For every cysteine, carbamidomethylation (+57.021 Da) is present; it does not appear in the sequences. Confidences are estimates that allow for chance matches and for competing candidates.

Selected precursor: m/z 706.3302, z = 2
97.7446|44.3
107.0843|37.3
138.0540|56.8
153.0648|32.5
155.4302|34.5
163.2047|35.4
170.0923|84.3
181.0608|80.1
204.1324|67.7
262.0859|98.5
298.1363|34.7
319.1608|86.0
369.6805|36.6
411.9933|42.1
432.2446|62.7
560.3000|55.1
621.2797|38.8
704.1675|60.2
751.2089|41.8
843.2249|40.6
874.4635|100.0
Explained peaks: 204.1324 y2, 319.1608 y3, 432.2446 y4, 560.3000 y5, 874.4635 y8, 262.0859 b2
Potential peptides: {"NM[Oxidation]EFTNVQIDGK": 0.99}
Species: Flavobacterium johnsoniae; Measured neutral mass: 1410.646 Da

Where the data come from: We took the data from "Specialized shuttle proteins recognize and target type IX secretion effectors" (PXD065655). The sample comes from Flavobacterium johnsoniae. The study asks which PorP/SprF-like shuttle proteins recognize Type B C-terminal domains (CTDs) of type IX secretion substrates in Flavobacterium johnsoniae. Strains producing sfGFP fused to various CTDs, or periplasmic sfGFP as a control, were cross-linked and anti-GFP pull-downs were analysed by label-free quantitative proteomics, with three biological replicates each injected three times. Sample details: strain: CJ1827 (streptomycin-resistant derivative of ATCC 17061); material: cell lysate; medium: Casitone Yeast Extract (CYE); extract: anti-GFP co-immunoprecipitation after DSSO cross-linking. Proteins were subjected to digestion with trypsin. Data acquired on Q Exactive Plus. Processing: isotope clusters collapsed and converted to charge 1; other peaks left as measured.